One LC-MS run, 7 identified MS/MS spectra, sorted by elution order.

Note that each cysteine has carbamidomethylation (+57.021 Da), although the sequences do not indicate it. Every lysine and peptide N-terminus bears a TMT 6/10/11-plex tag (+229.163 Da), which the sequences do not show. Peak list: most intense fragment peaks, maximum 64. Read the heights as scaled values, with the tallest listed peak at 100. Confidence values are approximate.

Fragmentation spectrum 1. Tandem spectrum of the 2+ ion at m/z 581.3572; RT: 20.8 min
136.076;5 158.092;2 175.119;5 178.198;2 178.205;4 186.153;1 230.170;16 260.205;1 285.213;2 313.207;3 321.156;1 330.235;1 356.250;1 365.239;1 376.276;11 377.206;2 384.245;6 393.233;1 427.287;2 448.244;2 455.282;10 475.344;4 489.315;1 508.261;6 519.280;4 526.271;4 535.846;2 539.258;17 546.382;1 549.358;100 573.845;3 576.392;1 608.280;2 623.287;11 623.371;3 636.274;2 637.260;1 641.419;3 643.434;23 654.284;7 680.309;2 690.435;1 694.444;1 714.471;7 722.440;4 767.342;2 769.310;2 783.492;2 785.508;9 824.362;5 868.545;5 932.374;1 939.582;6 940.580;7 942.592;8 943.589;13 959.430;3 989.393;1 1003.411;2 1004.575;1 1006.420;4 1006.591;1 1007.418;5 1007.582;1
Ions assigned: y1 (376.276) | y2 (475.344) | y3 (546.382) | y4 (643.434) | y5 (714.471) | y6 (785.508) | b1 (377.206) | b2 (448.244) | b3 (519.280) | b2-CH4SO (384.245) | b3-CH4SO (455.282) | b5-CH4SO (623.371) | b6-CH4SO (722.440) | prec-CH4SO 2+ (549.358) | whole tag (230.170)
Assignment: M[+15.9949]AAPAVK
Certainty: confident, 99%
Cleavages seen: 6 of 6; Protein match: Kinesin family member 13B (Kif13b, A0A286YCV9); Residues: 1525-1531; Residues whose order the peaks leave open: none

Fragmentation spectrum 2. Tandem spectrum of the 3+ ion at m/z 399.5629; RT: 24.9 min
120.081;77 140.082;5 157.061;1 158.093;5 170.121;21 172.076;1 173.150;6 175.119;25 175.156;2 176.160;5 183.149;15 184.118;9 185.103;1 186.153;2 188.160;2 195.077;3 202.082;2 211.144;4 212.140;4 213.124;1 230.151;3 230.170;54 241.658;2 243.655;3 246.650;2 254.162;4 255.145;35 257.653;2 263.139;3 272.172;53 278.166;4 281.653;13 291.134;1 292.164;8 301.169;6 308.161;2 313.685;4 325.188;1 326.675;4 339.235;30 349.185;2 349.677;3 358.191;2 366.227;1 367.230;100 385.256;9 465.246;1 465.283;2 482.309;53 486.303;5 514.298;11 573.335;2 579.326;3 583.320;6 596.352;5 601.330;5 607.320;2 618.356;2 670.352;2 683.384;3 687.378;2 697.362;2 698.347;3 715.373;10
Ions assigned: y1 (175.119) | y2 (272.172) | y3 (385.256) | y4 (482.309) | y4 2+ (241.658) | y5 (596.352) | y6 (683.384) | b1 (367.230) | b1 2+ (184.118) | b2 (514.298) | b2 2+ (257.653) | b3 (601.330) | b3 2+ (301.169) | b4 (715.373) | b4 2+ (358.191) | y1-NH3 (158.093) | y2-H2O (254.162) | y2-NH3 (255.145) | y4-NH3 (465.283) | y5-NH3 (579.326) | b3-H2O (583.320) | b3-H2O 2+ (292.164) | b4-H2O (697.362) | b4-NH3 (698.347) | b4-H2O 2+ (349.185) | b4-NH3 2+ (349.677) | a1 (339.235) | a2 (486.303) | a3 (573.335) | a4 (687.378) | PI-CO internal (183.149) | SN internal (202.082) | PI internal (211.144) | NPI internal (325.188) | imm. F (120.081) | whole tag (230.170)
Assignment: HFSNPIPR
Certainty: confident, 99%
Cleavages seen: 7 of 7; Protein match: Peroxisomal 2,4-dienoyl-CoA reductase [(3E)-enoyl-CoA-producing] (Decr2, Q9WV68); Residues: 231-238; Residues whose order the peaks leave open: none

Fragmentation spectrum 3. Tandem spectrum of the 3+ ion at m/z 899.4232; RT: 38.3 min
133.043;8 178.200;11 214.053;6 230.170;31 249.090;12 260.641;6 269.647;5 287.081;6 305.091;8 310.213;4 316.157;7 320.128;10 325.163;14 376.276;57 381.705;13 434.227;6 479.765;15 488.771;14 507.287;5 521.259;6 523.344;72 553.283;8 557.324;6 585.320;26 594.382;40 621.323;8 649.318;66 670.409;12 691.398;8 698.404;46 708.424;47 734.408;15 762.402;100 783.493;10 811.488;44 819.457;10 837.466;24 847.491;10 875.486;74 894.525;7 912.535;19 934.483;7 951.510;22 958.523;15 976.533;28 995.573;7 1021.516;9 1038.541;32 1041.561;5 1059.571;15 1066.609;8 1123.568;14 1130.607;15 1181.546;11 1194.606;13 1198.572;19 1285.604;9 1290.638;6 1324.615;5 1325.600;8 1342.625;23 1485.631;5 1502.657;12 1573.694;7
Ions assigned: y1 (376.276) | y2 (523.344) | y3 (594.382) | y4 (708.424) | y5 (837.466) | y6 (951.510) | y7 (1038.541) | y8 (1198.572) | y9 (1285.604) | y10 (1342.625) | y11 (1502.657) | y12 (1573.694) | b2 (434.227) | b3 (521.259) | b4 (649.318) | b5 (762.402) | b6 (875.486) | b7 (976.533) | b8 (1123.568) | b9 (1194.606) | y4-NH3 (691.398) | y5-H2O (819.457) | y6-NH3 (934.483) | y7-NH3 (1021.516) | y8-NH3 (1181.546) | y10-H2O (1324.615) | y10-NH3 (1325.600) | y11-NH3 (1485.631) | b4-CH4SO (585.320) | b5-CH4SO (698.404) | b6-CH4SO (811.488) | b7-CH4SO (912.535) | b7-H2O (958.523) | b8-CH4SO (1059.571) | b9-CH4SO (1130.607) | b10-CH4SO (1290.638) | a4 (621.323) | a5 (734.408) | a6 (847.491) | TM[+15.9949] internal (249.090) | CGS-H2O internal (287.081) | CGS internal (305.091) | TM[+15.9949]A internal (320.128) | imm. C(cam) (133.043) | whole tag (230.170)
Assignment: GM[+15.9949]SQLITM[+15.9949]ACGSCSNENAFK
Certainty: confident, 99%
Cleavages seen: 18 of 19; Protein match: 4-aminobutyrate aminotransferase, mitochondrial (Abat, P61922); Residues: 154-173; Residues whose order the peaks leave open: G1-M2

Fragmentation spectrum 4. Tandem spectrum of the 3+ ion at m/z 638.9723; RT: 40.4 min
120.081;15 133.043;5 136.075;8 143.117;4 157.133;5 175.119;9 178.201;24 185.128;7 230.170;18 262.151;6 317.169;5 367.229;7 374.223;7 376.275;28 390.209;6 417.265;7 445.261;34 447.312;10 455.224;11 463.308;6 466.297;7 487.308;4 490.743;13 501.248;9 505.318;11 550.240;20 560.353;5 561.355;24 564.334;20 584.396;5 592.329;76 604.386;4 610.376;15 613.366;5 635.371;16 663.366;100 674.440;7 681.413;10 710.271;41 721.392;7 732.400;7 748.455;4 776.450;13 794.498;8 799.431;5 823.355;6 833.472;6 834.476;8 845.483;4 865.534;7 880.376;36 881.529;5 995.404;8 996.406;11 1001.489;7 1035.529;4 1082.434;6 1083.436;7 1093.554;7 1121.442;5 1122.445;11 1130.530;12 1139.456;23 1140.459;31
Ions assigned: y1 (175.119) | y2 (262.151) | y3 (390.209) | y4 (550.240) | y5 (710.271) | y6 (823.355) | y7 (880.376) | y8 (995.404) | y9 (1082.434) | y10 (1139.456) | b2 (374.223) | b3 (445.261) | b4 (592.329) | b5 (663.366) | b6 (776.450) | b7 (833.472) | b9 (1035.529) | y10-H2O (1121.442) | a3 (417.265) | a4 (564.334) | a5 (635.371) | a6 (748.455) | AI-CO internal (157.133) | AI internal (185.128) | imm. F (120.081) | imm. C(cam) (133.043) | whole tag (230.170) | y9 iso1 (1083.436) | y10 iso1 (1140.459)
Assignment: GSAFAIGSDGLCCQSR
Certainty: confident, 99%
Cleavages seen: 14 of 15; Protein match: ATP-dependent RNA helicase DDX1 (Ddx1, Q91VR5); Residues: 99-114; Residues whose order the peaks leave open: G1-S2

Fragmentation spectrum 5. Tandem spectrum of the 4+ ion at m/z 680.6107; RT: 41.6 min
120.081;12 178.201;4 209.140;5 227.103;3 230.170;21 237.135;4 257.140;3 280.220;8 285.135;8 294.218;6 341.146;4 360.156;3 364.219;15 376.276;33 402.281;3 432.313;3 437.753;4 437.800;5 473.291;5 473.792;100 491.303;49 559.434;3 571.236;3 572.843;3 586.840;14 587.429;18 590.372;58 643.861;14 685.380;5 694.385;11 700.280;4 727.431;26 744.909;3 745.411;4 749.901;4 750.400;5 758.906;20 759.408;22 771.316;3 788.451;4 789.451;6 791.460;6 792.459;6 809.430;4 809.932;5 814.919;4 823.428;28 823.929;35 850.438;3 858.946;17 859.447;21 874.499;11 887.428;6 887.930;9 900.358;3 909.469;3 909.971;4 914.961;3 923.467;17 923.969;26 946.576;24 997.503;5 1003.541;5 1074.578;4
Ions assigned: y1 (376.276) | y2 (491.303) | y3 (590.372) | y4 (727.431) | y4 2+ (364.219) | y5 (874.499) | y5 2+ (437.753) | y6 (1003.541) | y7 (1074.578) | y13 2+ (887.428) | b1 (587.429) | b1 2+ (294.218) | b4 (946.576) | b4 2+ (473.792) | b6 2+ (586.840) | b7 2+ (643.861) | b8 2+ (694.385) | b9 2+ (758.906) | b10 2+ (823.428) | b11 2+ (858.946) | b12 2+ (923.467) | y2-H2O (473.291) | b8-H2O 2+ (685.380) | b9-H2O 2+ (749.901) | b9-NH3 2+ (750.400) | b10-NH3 2+ (814.919) | b11-NH3 2+ (850.438) | b12-NH3 2+ (914.961) | a1 (559.434) | HV-CO internal (209.140) | PE internal (227.103) | HV internal (237.135) | FH-CO internal (257.140) | FH internal (285.135) | PEN internal (341.146) | PFD internal (360.156) | PENTE internal (571.236) | PENTEE internal (700.280) | imm. F (120.081) | whole tag (230.170) | b9 2+ iso1 (759.408) | b10 2+ iso1 (823.929) | b11 2+ iso1 (859.447) | y13 2+ iso1 (887.930) | b12 2+ iso1 (923.969)
Assignment: KPFDPENTEEAEFHVDK
Certainty: confident, 99%
Cleavages seen: 13 of 16; Protein match: Alpha-1-antitrypsin 1-2 (Serpina1b, P22599); Residues: 214-230; Residues whose order the peaks leave open: P2-D4, P5-E6

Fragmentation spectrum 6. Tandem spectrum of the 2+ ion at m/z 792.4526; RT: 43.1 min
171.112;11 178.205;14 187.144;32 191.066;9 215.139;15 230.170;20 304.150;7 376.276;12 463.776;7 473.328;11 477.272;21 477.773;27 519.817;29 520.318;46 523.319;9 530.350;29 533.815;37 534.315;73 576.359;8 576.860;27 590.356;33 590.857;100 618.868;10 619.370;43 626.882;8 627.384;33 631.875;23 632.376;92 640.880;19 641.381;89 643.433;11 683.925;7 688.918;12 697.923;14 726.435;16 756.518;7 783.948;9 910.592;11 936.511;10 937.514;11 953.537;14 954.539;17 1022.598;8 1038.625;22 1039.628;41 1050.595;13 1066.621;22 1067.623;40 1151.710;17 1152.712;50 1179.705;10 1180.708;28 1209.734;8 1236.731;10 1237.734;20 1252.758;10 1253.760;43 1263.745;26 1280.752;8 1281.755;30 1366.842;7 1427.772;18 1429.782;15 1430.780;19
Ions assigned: y2 (191.066) | y3 (304.150) | b7 (953.537) | b7 2+ (477.272) | b8 (1066.621) | b8 2+ (533.815) | b9 (1179.705) | b9 2+ (590.356) | b10 (1280.752) | b10 2+ (640.880) | b3-NH3 (523.319) | b7-NH3 (936.511) | b10-H2O 2+ (631.875) | a8 (1038.625) | a9 (1151.710) | a10 (1252.758) | whole tag (230.170) | b7-NH3 iso1 (937.514) | b7 iso1 (954.539)
Assignment: GPRPQTSLLTLGD
Certainty: fairly confident, 90%
Cleavages seen: 5 of 12; Residues whose order the peaks leave open: G1-S7, G12-D13

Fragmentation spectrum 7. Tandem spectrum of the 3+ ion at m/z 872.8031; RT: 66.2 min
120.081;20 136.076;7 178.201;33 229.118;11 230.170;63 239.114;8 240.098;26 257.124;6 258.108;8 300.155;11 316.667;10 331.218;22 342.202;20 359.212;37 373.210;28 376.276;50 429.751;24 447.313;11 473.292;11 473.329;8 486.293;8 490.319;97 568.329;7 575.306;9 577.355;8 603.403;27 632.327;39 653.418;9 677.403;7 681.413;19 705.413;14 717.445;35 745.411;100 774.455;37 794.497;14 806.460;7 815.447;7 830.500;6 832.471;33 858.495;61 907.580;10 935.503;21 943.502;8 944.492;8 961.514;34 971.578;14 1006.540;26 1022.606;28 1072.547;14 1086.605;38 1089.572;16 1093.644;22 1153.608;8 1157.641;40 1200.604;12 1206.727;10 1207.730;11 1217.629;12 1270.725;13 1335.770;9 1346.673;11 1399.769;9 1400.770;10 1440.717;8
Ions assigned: y1 (376.276) | y2 (490.319) | y3 (603.403) | y4 (717.445) | y5 (832.471) | y6 (961.514) | y7 (1089.572) | y8 (1217.629) | y9 (1346.673) | b1 (331.218) | b3 (575.306) | b4 (632.327) | b5 (745.411) | b6 (858.495) | b7 (971.578) | b8 (1086.605) | b9 (1157.641) | b10 (1270.725) | b11 (1399.769) | y2-NH3 (473.292) | y5-NH3 (815.447) | y6-H2O (943.502) | y6-NH3 (944.492) | y7-NH3 (1072.547) | y8-NH3 (1200.604) | b4-CH4SO (568.329) | b5-CH4SO (681.413) | b6-CH4SO (794.497) | b7-CH4SO (907.580) | b8-CH4SO (1022.606) | b9-CH4SO (1093.644) | b10-CH4SO (1206.727) | b11-CH4SO (1335.770) | a6 (830.500) | LD internal (229.118) | EQ-H2O internal (240.098) | QQ internal (257.124) | EQ internal (258.108) | LDA internal (300.155) | ILD internal (342.202) | whole tag (230.170) | b10-CH4SO iso1 (1207.730) | b11 iso1 (1400.770)
Assignment: TPM[+15.9949]GIILDALEQQEDNINK
Certainty: confident, 99%
Cleavages seen: 17 of 18; Protein match: PRA1 family protein 3 (Arl6ip5, Q8R5J9); Residues: 160-178; Residues whose order the peaks leave open: P2-M3

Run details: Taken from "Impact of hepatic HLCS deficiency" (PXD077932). The sample material stems from Mus musculus. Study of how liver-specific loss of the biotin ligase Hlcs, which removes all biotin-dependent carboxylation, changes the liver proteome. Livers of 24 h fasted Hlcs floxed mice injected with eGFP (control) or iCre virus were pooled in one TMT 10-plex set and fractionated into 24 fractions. Conditions of this sample: run type: fraction series; material: liver; genotype: Hlcs floxed; time: 24 h fasted; tmt mix: eGFP-injected control and iCre-injected Hlcs liver knockout; fraction: 2. The enzyme used for digestion was trypsin. The peptide ions were fragmented by HCD; the mass spectrometer was Orbitrap Fusion Lumos.